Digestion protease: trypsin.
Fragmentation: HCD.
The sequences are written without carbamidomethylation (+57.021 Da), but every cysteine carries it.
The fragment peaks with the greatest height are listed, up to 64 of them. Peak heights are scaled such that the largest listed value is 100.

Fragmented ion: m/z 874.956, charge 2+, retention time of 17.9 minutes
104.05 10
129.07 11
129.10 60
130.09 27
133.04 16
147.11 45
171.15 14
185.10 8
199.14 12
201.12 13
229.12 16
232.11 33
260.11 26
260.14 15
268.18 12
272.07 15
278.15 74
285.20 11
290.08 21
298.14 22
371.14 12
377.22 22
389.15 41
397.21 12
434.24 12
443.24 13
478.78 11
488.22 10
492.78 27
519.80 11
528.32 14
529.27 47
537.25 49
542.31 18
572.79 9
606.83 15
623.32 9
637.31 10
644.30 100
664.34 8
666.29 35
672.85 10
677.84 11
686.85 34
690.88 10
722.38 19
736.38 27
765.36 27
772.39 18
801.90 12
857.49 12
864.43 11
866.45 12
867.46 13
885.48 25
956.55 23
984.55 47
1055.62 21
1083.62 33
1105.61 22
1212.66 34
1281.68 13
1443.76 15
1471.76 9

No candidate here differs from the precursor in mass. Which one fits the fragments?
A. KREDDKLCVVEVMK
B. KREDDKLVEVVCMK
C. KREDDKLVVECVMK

C fits best. b and y ions that find a matching peak: 16 for A, 19 for B and 24 for C.

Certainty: near certain, 99%
Fragment assignments: 104.05 immonium M; 129.10 y1-H2O; 130.09 y1-NH3; 133.04 immonium C(cam); 147.11 y1; 171.15 VV-CO internal; 199.14 VV internal; 201.12 VE-CO internal; 229.12 VE internal; 232.11 CV-CO internal; 260.11 CV internal; 260.14 y2-H2O; 268.18 b2-NH3; 272.07 EC-H2O internal; 278.15 y2; 285.20 b2; 290.08 EC internal; 371.14 VEC-H2O internal; 377.22 y3; 389.15 VEC internal; 434.24 b7-H2O++; 443.24 b7++; 488.22 VVEC internal; 492.78 b8++; 529.27 b4; 537.25 y4; 542.31 b9++; 606.83 b10++; 644.30 b5; 666.29 y5; 677.84 b11-H2O++; 686.85 b11++; 736.38 b12++; 765.36 y6; 772.39 b6; 801.90 b13++; 857.49 a7; 864.43 y7; 866.45 prec-NH3++; 867.46 b7-H2O; 885.48 b7; 956.55 a8; 984.55 b8; 1055.62 a9; 1083.62 b9; 1105.61 y9; 1212.66 b10; 1443.76 a12; 1471.76 b12